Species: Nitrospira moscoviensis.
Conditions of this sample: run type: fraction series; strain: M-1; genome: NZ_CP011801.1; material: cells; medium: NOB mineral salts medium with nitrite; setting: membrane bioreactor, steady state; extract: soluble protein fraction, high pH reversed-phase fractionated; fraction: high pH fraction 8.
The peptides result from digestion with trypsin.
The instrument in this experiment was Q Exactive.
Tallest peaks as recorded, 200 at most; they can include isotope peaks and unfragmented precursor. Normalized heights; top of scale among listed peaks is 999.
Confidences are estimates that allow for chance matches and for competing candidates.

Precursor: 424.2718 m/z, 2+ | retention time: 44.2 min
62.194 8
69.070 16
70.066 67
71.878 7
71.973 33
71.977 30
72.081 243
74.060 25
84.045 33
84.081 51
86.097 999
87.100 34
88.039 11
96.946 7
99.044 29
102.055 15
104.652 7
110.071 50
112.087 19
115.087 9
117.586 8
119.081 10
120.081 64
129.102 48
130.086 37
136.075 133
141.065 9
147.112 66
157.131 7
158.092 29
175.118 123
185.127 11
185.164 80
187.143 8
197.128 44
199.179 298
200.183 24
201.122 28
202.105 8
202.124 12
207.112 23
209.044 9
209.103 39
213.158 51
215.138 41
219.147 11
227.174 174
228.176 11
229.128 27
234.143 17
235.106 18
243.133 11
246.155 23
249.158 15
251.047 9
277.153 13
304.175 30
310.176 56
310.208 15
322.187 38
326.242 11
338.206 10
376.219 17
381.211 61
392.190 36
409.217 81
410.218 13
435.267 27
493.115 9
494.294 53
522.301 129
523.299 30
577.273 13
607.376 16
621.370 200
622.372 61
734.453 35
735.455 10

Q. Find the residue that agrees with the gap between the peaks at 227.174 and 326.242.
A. The distance between the peaks is 99.068, which fits the residue mass of valine (V), 99.068.

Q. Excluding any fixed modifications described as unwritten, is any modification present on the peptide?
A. No, none to report.

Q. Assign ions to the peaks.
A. 72.081 immonium V, 86.097 immonium L/I, 87.100 immonium L/I M+1, 112.087 immonium R-NH3, 136.075 immonium Y, 158.092 y1-NH3, 175.118 y1, 185.164 internal LV-CO, 199.179 a2, 200.183 a2 M+1, 207.112 internal YA-CO, 213.158 internal LV, 227.174 b2, 228.176 b2 M+1, 229.128 y2-NH3, 235.106 internal YA, 246.155 y2, 249.158 internal IY-CO, 277.153 internal IY, 326.242 b3, 376.219 internal VIY, 392.190 y3-NH3, 409.217 y3, 410.218 y3 M+1, 522.301 y4, 621.370 y5, 622.372 y5 M+1, 734.453 y6, 735.455 y6 M+1

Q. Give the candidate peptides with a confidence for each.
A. LLVIYAR
Assignment confidence: probable